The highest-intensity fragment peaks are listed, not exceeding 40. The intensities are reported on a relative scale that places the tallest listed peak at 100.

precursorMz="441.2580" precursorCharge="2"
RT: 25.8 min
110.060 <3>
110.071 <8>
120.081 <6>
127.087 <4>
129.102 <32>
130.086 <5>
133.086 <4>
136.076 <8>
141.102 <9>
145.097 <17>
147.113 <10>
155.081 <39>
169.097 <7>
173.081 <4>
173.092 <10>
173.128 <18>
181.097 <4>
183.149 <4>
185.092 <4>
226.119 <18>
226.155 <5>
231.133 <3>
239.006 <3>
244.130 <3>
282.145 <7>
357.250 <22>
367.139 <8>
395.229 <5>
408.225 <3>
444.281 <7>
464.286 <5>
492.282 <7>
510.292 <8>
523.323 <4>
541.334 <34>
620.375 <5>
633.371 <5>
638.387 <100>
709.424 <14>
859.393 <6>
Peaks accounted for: y1-H2O (129.102), y1-NH3 (130.086), internal AP-CO (141.102), a2 (145.097), y1 (147.113), b2-H2O (155.081), internal AP (169.097), b2 (173.092), internal PS (185.092), b3-H2O (226.119), b3 (244.130), internal PPS (282.145), y3 (357.250), internal PSPL (395.229), y4 (444.281), internal PPSPL (492.282), y5-H2O (523.323), y5 (541.334), y6-H2O (620.375), y6 (638.387), y7 (709.424)
Plausible peptides:
1. ATAPPSPLK | confident
Chemical formula: C40H68N10O12
Calculated monoisotopic mass: 880.5018 Da
Precursor mass error: -0.4 ppm
Intensity explained: 77%
From protein: Ras-responsive element-binding protein 1 (RREB1, Q92766)
Taxon: Homo sapiens
Measured neutral mass: 880.501 Da
Order not shown by the fragments: A1-T2, P7-L8

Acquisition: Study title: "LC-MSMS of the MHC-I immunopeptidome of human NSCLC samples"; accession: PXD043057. The sample was obtained from Homo sapiens. Recorded for this sample: material: lung tumor tissue; clinical group: non-small cell lung carcinoma; extract: MHC class I immunoprecipitation (W6/32), eluted peptides. Keep in mind that nobody digested this sample with a protease before measuring it. Data acquired on orbitrap.